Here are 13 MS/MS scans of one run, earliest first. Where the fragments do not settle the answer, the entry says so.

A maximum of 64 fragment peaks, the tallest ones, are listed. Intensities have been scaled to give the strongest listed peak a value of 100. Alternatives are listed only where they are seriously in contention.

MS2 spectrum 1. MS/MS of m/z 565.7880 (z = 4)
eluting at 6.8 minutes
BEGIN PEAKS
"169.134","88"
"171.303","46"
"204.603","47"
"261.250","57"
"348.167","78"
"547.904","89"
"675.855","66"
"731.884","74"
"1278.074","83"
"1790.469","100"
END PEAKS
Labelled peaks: none
Suggested sequence: not identified
Observed mass: 2259.123 Da

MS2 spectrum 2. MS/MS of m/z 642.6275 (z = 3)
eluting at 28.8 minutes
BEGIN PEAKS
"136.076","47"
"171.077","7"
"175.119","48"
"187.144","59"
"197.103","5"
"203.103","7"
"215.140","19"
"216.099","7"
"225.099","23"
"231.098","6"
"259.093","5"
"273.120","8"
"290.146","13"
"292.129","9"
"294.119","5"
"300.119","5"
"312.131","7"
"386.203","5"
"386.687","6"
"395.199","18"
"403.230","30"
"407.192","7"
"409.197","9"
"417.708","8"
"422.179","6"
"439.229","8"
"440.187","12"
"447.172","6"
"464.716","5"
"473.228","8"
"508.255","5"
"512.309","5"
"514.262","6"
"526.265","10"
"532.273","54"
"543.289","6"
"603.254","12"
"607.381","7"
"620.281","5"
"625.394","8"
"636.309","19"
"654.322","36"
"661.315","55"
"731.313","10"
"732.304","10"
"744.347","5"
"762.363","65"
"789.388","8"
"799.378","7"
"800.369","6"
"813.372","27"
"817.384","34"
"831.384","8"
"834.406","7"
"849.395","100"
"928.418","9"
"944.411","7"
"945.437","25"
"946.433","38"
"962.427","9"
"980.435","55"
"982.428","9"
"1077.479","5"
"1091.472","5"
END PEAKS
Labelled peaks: 136.08 (imm Y), 175.12 (y1+), 187.14 (a2+), 197.10 (internal SH-CO), 203.10 (internal TE-CO), 215.14 (b2+), 216.10 (internal SQ), 225.10 (internal SH), 231.10 (internal TE), 259.09 (internal EE), 273.12 (y2-NH3+), 290.15 (y2+), 292.13 (internal QY), 294.12 (internal SHS-H2O), 312.13 (internal SHS), 386.20 (y3-NH3+), 403.23 (y3+), 409.20 (b7++), 439.23 (b4+), 440.19 (internal SHSQ), 447.17 (internal STEE), 464.72 (b8-NH3++), 473.23 (b8++), 508.26 (b5-H2O+), 514.26 (y4-H2O+), 526.27 (b5+), 532.27 (y4+), 636.31 (b6-H2O+), 654.32 (b6+), 661.32 (y5+), 744.35 (y6-H2O+), 762.36 (y6+), 789.39 (a7+), 799.38 (b7-H2O+), 817.38 (b7+), 831.38 (y7-H2O+), 849.40 (y7+), 928.42 (b8-NH3+), 945.44 (b8+), 946.43 (b8+ iso1), 962.43 (y8-H2O+), 980.44 (y8+), 1091.47 (y9-NH3+)
Suggested sequence: TISHSQYQMSTEEIDR as its M+1 isotope
Probability: 0.85
Other candidates: something else - 0.15
Bonds covered: 13 of 15 | Observed mass: 1924.861 Da (M+1 peak)

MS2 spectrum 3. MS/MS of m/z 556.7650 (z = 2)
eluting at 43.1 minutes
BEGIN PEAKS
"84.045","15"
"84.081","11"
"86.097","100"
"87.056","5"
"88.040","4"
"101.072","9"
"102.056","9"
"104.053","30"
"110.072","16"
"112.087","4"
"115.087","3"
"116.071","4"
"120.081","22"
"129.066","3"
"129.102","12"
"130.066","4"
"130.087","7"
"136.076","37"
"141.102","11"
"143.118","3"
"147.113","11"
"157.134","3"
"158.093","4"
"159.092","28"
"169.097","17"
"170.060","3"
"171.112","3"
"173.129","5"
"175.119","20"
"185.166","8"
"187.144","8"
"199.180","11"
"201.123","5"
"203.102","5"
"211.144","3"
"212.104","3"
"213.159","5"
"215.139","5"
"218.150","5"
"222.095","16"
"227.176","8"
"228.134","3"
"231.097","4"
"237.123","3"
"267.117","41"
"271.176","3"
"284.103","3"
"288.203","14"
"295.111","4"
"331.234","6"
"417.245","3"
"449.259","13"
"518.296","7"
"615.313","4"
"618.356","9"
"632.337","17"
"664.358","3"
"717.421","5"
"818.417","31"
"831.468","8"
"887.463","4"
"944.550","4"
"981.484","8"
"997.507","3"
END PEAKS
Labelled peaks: 84.05 (imm E-H2O), 86.10 (imm L/I), 87.06 (imm N), 102.06 (imm E), 104.05 (imm M), 112.09 (imm R-NH3), 136.08 (imm Y), 158.09 (y1-NH3+), 159.09 (imm W), 175.12 (y1+), 203.10 (internal TE-CO), 231.10 (internal TE), 267.12 (a2+), 271.18 (y2-NH3+), 288.20 (y2+), 295.11 (b2+), 417.25 (y3+), 518.30 (y4+), 615.31 (y5-NH3+), 632.34 (y5+), 818.42 (y6+), 981.48 (y7+)
Suggested sequence: MYWNTELR
Probability: 0.99
Bonds covered: 7 of 7 | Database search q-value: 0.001 | Observed mass: 1111.515 Da | Termini: one end was not made by the enzyme

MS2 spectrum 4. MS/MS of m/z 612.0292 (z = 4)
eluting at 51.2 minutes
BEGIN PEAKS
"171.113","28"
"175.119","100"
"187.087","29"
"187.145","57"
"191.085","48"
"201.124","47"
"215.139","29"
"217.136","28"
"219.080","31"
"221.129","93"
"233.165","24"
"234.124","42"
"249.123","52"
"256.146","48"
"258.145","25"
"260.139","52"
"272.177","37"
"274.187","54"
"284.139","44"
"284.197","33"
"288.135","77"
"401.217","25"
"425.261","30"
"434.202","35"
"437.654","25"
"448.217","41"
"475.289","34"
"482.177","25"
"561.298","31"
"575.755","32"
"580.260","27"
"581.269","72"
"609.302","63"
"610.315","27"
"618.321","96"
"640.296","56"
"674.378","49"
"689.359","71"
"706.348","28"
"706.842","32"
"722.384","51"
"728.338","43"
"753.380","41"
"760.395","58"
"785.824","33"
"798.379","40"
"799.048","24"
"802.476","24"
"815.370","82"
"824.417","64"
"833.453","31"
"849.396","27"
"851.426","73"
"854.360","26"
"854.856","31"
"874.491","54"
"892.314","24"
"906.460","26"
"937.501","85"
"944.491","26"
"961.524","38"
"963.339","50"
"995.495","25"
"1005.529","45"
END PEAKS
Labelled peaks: 175.12 (y1+), 434.20 (y4+), 575.76 (y10-H2O++), 581.27 (y5+), 728.34 (y6+), 785.82 (y14++), 815.37 (y7+), 854.36 (y15++), 854.86 (y15++ iso1)
Suggested sequence: GAPWINVHTEDGSEHSFFGSDR
Probability: 0.90
Bonds covered: 7 of 21 | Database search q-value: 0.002 | Observed mass: 2444.088 Da | Termini: one end was not made by the enzyme

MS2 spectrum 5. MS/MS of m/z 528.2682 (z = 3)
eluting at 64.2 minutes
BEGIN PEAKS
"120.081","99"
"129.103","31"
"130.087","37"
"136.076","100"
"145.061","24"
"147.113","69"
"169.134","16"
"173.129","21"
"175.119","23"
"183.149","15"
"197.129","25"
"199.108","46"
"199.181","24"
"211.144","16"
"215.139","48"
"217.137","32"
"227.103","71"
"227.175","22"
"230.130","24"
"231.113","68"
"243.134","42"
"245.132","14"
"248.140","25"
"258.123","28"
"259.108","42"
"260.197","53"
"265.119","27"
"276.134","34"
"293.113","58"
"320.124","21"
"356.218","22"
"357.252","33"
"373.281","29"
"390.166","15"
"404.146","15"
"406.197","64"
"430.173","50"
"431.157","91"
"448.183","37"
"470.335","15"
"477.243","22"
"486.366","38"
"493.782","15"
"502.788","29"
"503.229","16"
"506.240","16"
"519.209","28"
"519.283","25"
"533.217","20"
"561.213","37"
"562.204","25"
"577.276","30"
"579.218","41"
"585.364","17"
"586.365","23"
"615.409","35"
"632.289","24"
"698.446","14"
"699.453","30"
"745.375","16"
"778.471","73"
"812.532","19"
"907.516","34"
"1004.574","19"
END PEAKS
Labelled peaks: 120.08 (imm F), 129.10 (y1-H2O+), 130.09 (y1-NH3+), 136.08 (imm Y), 147.11 (y1+), 199.11 (internal PE-CO), 199.18 (internal LL-CO), 215.14 (internal EL-CO), 227.10 (internal PE), 227.18 (internal LL), 243.13 (internal EL), 248.14 (a2+), 258.12 (b2-H2O+), 259.11 (b2-NH3+), 260.20 (y2+), 265.12 (internal EY-CO), 276.13 (b2+), 293.11 (internal EY), 320.12 (internal FN(+0.98)G), 356.22 (internal ELL), 373.28 (y3+), 390.17 (internal PEY), 406.20 (internal YEL), 430.17 (b4-H2O+), 431.16 (b4-NH3+), 448.18 (b4+), 486.37 (y4+), 493.78 (y8-H2O++), 502.79 (y8++), 519.21 (internal PEYE), 519.28 (internal YELL), 561.21 (b5-H2O+), 579.22 (b5+), 615.41 (y5+), 745.38 (internal PEYELL), 778.47 (y6+), 907.52 (y7+), 1004.57 (y8+)
Suggested sequence: QFN(+0.98)GMPEYELLIK
Probability: 0.95
Bonds covered: 10 of 12 | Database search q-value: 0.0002 | Observed mass: 1581.783 Da

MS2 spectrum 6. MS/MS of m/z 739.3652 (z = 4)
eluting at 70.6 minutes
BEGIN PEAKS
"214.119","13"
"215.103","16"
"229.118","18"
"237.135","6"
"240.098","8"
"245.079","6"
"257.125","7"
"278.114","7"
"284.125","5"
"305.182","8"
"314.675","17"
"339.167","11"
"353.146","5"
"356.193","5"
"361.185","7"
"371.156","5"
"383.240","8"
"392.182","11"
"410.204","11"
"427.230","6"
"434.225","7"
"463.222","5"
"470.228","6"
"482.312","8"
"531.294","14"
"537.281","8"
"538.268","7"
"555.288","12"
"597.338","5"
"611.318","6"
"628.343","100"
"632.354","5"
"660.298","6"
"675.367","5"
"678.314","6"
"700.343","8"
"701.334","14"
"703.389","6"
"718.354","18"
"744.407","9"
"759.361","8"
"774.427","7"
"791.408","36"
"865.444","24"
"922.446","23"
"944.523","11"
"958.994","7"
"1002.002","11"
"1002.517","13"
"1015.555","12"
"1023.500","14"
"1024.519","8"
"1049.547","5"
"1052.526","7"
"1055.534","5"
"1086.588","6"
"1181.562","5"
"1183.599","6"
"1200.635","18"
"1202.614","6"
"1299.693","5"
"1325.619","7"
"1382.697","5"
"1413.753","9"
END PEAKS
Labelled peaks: 240.10 (b2-NH3+), 257.13 (b2+), 339.17 (b3-NH3+), 356.19 (b3+), 383.24 (y3+), 410.20 (b4-NH3+), 427.23 (b4+), 463.22 (internal SLFD), 482.31 (y4+), 537.28 (b5-H2O+), 538.27 (b5-NH3+), 555.29 (b5+), 597.34 (y5+), 700.34 (b6-H2O+), 701.33 (b6-NH3+), 718.35 (b6+), 744.41 (y6+), 944.52 (y8+), 1015.56 (y9+), 1086.59 (y10+), 1183.60 (y11-NH3+), 1200.64 (y11+), 1299.69 (y12+), 1325.62 (b11+), 1413.75 (y13+)
Suggested sequence: QQVAQYLSDEYN(+0.98)VNVNAASLFDVHVK as its M+2 isotope
Probability: 0.70
Other candidates: QQVAQYLSDEYNVNVNAASLFDVHVK as its M+3 isotope - 0.10; QQVAQYLSDEYNVN(+0.98)VNAASLFDVHVK as its M+2 isotope - 0.10
Either deamidation, or the instrument picked a heavier isotope.
Observed mass: 2953.432 Da (M+2 peak)

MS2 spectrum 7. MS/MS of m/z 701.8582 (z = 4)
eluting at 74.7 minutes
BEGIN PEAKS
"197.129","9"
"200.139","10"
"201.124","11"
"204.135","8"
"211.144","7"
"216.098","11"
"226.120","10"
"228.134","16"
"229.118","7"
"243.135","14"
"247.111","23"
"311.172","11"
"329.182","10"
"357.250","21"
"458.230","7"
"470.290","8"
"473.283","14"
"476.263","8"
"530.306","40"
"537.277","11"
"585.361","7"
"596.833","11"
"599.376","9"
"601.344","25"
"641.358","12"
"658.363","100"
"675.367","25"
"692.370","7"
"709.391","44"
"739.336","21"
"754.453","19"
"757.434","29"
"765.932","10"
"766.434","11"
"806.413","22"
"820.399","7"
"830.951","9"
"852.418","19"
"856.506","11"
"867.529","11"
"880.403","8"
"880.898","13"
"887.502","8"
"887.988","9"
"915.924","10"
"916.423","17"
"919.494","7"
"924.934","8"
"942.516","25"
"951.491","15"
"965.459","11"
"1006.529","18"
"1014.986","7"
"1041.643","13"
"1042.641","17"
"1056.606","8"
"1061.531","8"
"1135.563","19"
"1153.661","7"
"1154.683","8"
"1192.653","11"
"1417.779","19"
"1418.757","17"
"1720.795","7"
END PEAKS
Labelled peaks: 200.14 (a2+), 228.13 (b2+), 473.28 (y5+), 530.31 (y6+), 601.34 (y7+), 658.36 (y8+), 757.43 (y9+), 856.51 (y10+), 880.40 (b16-H2O++), 880.90 (b16-NH3++), 915.92 (b17-H2O++), 916.42 (b17-NH3++), 924.93 (b17++), 965.46 (b18-H2O++), 1014.99 (b19-H2O++)
Suggested sequence: QVSATTNFDVVDHTFDAVVVGAGGAGLR as its M+1 isotope
Probability: 0.90
Bonds covered: 8 of 27 | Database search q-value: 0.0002 | Observed mass: 2803.404 Da (M+1 peak)

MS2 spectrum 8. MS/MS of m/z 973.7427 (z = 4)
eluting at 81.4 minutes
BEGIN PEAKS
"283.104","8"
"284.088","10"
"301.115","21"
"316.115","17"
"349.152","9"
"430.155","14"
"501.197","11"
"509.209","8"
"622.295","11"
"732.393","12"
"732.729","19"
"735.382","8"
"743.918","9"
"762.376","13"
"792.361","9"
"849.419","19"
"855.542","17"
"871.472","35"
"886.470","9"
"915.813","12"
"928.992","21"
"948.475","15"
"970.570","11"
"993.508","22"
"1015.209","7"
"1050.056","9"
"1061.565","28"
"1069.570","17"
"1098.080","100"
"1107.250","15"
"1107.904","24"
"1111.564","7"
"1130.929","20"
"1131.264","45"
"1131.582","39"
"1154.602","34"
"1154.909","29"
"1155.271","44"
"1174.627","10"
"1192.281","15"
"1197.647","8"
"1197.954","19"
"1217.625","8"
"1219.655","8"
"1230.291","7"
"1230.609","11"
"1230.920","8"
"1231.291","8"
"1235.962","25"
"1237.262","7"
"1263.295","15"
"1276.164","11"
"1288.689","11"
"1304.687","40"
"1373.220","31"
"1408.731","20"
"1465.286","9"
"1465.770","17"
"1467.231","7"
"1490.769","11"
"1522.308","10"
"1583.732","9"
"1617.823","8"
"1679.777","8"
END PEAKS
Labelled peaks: 283.10 (b3-H2O+), 284.09 (b3-NH3+), 301.12 (b3+), 316.12 (internal ADE), 349.15 (internal ANY), 430.16 (b4+), 501.20 (b5+), 732.39 (y19+++), 732.73 (y19+++ iso1), 792.36 (b15++), 855.54 (y7+), 871.47 (y15++), 915.81 (y24+++), 928.99 (y16++), 970.57 (y8+), 1098.08 (y19++), 1107.25 (y29+++), 1130.93 (y30+++), 1131.26 (y30+++ iso1), 1235.96 (y33+++), 1276.16 (y22++), 1304.69 (y23++), 1373.22 (y24++), 1408.73 (y25++), 1465.29 (y26++), 1583.73 (b15+), 1679.78 (b16-NH3+)
Suggested sequence: NADEAANYLLAHGNEIPLQDAANPFRDDLLNQVLR as its M+1 isotope
Probability: 0.90
Bonds covered: 16 of 34 | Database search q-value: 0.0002 | Observed mass: 3890.942 Da (M+1 peak)

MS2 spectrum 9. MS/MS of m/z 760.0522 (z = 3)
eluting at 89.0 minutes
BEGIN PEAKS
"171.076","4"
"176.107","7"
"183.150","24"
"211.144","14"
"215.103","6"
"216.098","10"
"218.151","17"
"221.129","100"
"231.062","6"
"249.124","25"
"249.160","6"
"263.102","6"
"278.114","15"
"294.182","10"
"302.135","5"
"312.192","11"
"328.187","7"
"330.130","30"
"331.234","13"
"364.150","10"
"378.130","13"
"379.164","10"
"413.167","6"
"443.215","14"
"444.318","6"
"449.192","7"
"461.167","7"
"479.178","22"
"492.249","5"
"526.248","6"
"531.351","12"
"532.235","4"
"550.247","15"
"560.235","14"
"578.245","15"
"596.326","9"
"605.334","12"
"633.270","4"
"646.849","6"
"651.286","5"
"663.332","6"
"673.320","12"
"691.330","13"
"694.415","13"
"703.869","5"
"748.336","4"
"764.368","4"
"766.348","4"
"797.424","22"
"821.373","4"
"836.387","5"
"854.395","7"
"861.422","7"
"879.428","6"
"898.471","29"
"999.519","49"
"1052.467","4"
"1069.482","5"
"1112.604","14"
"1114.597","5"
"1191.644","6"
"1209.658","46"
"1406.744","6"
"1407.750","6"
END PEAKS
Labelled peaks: 183.15 (internal PL-CO), 211.14 (internal PL), 215.10 (internal DV), 216.10 (internal NT), 218.15 (y2+), 221.13 (a2+), 231.06 (internal DD), 249.12 (b2+), 263.10 (internal FD), 278.11 (internal YN), 294.18 (internal TPL-H2O), 312.19 (internal TPL), 328.19 (internal DVL), 330.13 (internal DDV), 331.23 (y3+), 364.15 (b3+), 378.13 (internal FDD), 379.16 (internal YNT), 443.22 (internal DDVL), 444.32 (y4+), 461.17 (b4-H2O+), 479.18 (b4+), 492.25 (internal LYNT), 531.35 (y5+), 560.24 (b5-H2O+), 578.25 (b5+), 596.33 (y11-H2O++), 605.33 (y11++), 646.85 (y12-H2O++), 663.33 (a6+), 673.32 (b6-H2O+), 691.33 (b6+), 694.42 (y6+), 703.87 (y13-H2O++), 797.42 (y7+), 836.39 (b7-H2O+), 854.40 (b7+), 898.47 (y8+), 999.52 (y9+), 1052.47 (b9-NH3+), 1069.48 (b9+), 1112.60 (y10+), 1191.64 (y11-H2O+), 1209.66 (y11+), 1406.74 (y13-H2O+), 1407.75 (y13-H2O+ iso1)
Suggested sequence: TFDDVLYNTPLTTCYSLIAK
Probability: 0.99
Bonds covered: 16 of 19 | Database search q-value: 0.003 | Observed mass: 2277.135 Da

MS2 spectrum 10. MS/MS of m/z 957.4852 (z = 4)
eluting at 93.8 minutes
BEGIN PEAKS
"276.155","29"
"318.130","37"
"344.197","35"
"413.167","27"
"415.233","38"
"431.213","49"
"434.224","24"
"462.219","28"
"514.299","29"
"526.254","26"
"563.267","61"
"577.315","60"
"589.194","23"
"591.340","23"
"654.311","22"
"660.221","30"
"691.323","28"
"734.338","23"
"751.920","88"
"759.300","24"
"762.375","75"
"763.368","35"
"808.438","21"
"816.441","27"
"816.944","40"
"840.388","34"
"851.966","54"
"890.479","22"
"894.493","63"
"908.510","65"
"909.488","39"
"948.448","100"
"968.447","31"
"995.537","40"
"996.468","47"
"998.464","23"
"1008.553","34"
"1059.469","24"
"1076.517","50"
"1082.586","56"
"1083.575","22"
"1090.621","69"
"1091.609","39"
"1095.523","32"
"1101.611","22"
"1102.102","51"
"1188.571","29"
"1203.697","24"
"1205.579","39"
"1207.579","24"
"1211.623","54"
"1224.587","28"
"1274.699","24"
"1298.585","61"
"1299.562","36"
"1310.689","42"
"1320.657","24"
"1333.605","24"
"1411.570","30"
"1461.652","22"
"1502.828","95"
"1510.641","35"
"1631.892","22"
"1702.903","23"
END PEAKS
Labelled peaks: 589.19 (internal PDC(+57.02)SE), 734.34 (b7-H2O+), 751.92 (y13++), 816.44 (y14++), 816.94 (y14++ iso1), 851.97 (y15++), 908.51 (y16++), 1008.55 (y18++), 1090.62 (y9+), 1101.61 (y19++), 1203.70 (y10+), 1411.57 (b13+), 1502.83 (y13+), 1510.64 (b14+), 1631.89 (y14+), 1702.90 (y15+)
Suggested sequence: YEGSLTTPDC(+57.02)SEAVIWTVLAEPMAISSHQLHLLR as its M+2 isotope
Probability: 0.90
Bonds covered: 10 of 33 | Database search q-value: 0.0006 | Observed mass: 3825.912 Da (M+2 peak)

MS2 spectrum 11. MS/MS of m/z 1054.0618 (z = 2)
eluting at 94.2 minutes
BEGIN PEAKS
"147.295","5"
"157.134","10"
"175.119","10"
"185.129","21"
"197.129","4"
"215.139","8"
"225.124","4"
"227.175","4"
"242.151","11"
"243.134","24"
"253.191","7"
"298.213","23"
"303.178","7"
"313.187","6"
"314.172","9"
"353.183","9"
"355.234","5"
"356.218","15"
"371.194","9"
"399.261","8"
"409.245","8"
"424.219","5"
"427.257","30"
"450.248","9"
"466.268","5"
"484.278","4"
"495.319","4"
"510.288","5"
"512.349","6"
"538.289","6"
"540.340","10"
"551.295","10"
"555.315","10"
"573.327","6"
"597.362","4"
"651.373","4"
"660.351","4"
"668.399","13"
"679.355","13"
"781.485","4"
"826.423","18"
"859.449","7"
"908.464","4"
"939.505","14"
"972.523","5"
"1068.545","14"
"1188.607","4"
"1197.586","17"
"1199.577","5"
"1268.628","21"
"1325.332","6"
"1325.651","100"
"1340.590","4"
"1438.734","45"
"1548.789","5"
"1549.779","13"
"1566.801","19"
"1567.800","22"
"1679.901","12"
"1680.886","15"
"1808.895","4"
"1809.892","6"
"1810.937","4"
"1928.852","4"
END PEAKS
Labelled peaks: 157.13 (a2+), 175.12 (y1+), 185.13 (b2+), 215.14 (internal LE-CO), 225.12 (internal LE-H2O), 227.18 (internal LL), 242.15 (internal LQ), 243.13 (internal LE), 298.21 (b3+), 303.18 (y2+), 353.18 (internal ELQ-H2O), 355.23 (internal LQL), 356.22 (internal LLE), 371.19 (internal ELQ), 399.26 (a4+), 409.25 (b4-H2O+), 427.26 (b4+), 450.25 (y3+), 484.28 (internal LELQ), 512.35 (a5+), 540.34 (b5+), 551.30 (y4+), 651.37 (b6-NH3+), 668.40 (b6+), 679.36 (y5+), 781.49 (b7+), 826.42 (y6+), 939.51 (y7+), 1068.55 (y8+), 1197.59 (y9+), 1268.63 (y10+), 1325.65 (y11+), 1438.73 (y12+), 1548.79 (y13-H2O+), 1549.78 (y13-NH3+), 1566.80 (y13+), 1567.80 (y13+ iso1)
Suggested sequence: ALLELQLGAEELFQTFQR as its M+1 isotope
Probability: 0.90
Bonds covered: 16 of 17 | Observed mass: 2106.109 Da (M+1 peak)

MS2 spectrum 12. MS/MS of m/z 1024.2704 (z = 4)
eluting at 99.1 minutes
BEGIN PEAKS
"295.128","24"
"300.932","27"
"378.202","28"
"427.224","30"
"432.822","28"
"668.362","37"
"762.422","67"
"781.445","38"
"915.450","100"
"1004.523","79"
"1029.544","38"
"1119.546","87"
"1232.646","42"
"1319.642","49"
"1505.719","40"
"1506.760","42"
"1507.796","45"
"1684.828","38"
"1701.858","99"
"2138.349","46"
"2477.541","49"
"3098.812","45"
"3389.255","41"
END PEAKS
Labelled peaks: 668.36 (internal PSELLQ), 762.42 (y7+), 1004.52 (y10+), 1119.55 (y11+), 1232.65 (y12+), 1319.64 (y13+), 1505.72 (y14+), 1684.83 (y16-NH3+), 1701.86 (y16+)
Suggested sequence: DASYAYQLGTAGANLNPSELLQIPVWSLDGNAAC(+57.02)ASLLK as its M+2 isotope
Probability: 0.55
Other candidates: something else - 0.45
Observed mass: 4093.052 Da (M+2 peak)

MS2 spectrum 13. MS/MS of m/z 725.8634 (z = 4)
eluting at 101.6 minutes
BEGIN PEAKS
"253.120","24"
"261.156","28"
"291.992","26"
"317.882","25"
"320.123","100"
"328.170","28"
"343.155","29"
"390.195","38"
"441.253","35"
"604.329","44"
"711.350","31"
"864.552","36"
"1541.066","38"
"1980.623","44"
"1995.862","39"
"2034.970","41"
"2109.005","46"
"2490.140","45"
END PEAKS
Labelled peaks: none
Suggested sequence: no confident match
Observed mass: 2899.424 Da

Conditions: Proteins were subjected to digestion with trypsin. Fragmentation mode: HCD.